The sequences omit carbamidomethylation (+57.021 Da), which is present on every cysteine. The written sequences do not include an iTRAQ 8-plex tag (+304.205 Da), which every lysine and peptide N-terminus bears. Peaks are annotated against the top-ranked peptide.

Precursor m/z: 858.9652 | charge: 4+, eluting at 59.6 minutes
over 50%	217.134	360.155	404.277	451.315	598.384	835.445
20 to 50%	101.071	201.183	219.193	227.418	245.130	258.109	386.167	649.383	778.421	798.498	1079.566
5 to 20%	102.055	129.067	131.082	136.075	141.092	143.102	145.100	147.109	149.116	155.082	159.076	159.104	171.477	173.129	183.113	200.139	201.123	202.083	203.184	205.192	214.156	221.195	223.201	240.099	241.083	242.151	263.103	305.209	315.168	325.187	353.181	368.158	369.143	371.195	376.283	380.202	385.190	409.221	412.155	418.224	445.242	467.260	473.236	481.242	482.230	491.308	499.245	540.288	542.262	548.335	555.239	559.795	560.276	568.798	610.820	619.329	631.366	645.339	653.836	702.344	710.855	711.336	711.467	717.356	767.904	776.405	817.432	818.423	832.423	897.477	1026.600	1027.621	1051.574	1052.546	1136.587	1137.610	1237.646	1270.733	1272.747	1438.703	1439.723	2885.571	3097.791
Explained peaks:
- 598.384: y2
- 360.155: internal PFD
- 835.445: b6
- 404.277: b1
- 451.315: y1
- 778.421: b5
- 101.071: Imm-Q
- 798.498: y4
- 1079.566: b8
- 649.383: b4
- 386.167: internal QEQ
- 473.236: internal LPFD
- 305.209: cleaved tag
- 1270.733: y8
- 711.467: y3
- 491.308: b2
- 1136.587: b9
- 631.366: b4-H2O
- 1051.574: a8
- 102.055: Imm-E
- 1438.703: b12
- 548.335: b3
- 1237.646: b10
- 817.432: b6-H2O
- 1026.600: y6
- 376.283: a1
- 499.245: internal IQEQ
Assignment: VSGTEGPFGTSNIQEQLLPFDLSIFK, 0.99
Mods: only the fixed ones; Molecular formula: C143[13C]14H246N36[15N]2O47; Calculated monoisotopic mass: 3431.8438 Da; Error: -3.5 ppm; Explained intensity: 50%; Bonds covered: 16 of 25; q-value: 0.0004; Protein match: Nischarin (NISCH, A0A452F0X1); Location: 193-218; Protein's organism: Capra hircus; Measured neutral mass: 3431.832 Da; Order not shown by the fragments: P7-F8, S11-N12, I13-L18, P19-F20, D21-L22

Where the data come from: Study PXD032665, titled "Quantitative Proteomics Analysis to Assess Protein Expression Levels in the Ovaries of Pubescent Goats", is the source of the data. In terms of species, the sample is from Capra hircus. Protein digestion was performed with trypsin. Instrument of acquisition: Q Exactive HF.